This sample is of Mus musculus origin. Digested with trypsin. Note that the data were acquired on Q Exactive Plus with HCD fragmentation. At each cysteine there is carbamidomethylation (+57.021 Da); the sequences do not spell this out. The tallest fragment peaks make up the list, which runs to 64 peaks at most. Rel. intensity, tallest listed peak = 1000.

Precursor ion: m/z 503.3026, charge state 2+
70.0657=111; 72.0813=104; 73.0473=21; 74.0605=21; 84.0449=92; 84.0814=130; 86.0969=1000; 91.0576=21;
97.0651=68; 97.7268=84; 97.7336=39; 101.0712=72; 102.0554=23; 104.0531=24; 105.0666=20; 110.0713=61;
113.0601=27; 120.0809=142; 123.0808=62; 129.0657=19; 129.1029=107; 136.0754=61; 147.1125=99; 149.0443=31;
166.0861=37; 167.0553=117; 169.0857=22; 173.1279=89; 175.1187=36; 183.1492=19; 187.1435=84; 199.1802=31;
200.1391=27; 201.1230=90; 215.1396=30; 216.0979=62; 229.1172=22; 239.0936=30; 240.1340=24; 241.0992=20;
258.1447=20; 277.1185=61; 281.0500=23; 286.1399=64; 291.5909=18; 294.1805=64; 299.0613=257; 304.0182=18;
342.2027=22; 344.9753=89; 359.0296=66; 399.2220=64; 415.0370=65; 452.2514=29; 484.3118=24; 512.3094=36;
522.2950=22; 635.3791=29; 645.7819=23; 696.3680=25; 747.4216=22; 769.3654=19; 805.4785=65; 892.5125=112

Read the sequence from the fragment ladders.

The precursor appears at m/z 503.3026 with charge 2+; its neutral mass is 1004.591 Da.

We read the y series from the C-terminus, starting from water plus a proton (19.018):
y1 147.1125: +128.0947 = K
y2 294.1805: +147.0680 = F
y4 522.2950: +228.1145 = tentatively D + L/I, or E + V, order unknown
y5 635.3791: +113.0841 = L/I
y7 805.4785: +170.0994 = tentatively A + V, or G + L/I, order unknown
y8 892.5125: +87.0340 = S
Delta (MH+ - last y): 113.09 = L/I

The b-ion series, read from the N-terminus, with a start of 1.007 (one proton):
b2 201.1230: +200.1157 = tentatively L/I + S, or T + V, order unknown
b3 258.1447: +57.0217 = G
b5 484.3118: +226.1671 = a gap consistent with L/I + L/I

b 258.1447 plus y 635.3791 differs from the neutral mass plus two protons by 113.08 = L/I

These steps get as far as LSGLL[228.1145 Da]FK, leaving the gaps open. L stands for leucine or isoleucine, which have the same mass.

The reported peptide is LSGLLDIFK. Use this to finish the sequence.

DI accounts for the 228.1145 gap (calc. 228.111).
Whole peptide: calculated 1004.591 Da, measured 1004.591.

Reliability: confident
Interpreted peaks:
  84.0814 immonium K-NH3
  86.0969 immonium L/I
  120.0809 immonium F
  129.1029 y1-H2O
  147.1125 y1
  173.1279 a2
  201.1230 b2
  229.1172 int. LD
  240.1340 b3-H2O
  258.1447 b3
  294.1805 y2
  342.2027 int. LLD
  399.2220 int. GLLD
  484.3118 b5
  522.2950 y4
  635.3791 y5
  805.4785 y7
  892.5125 y8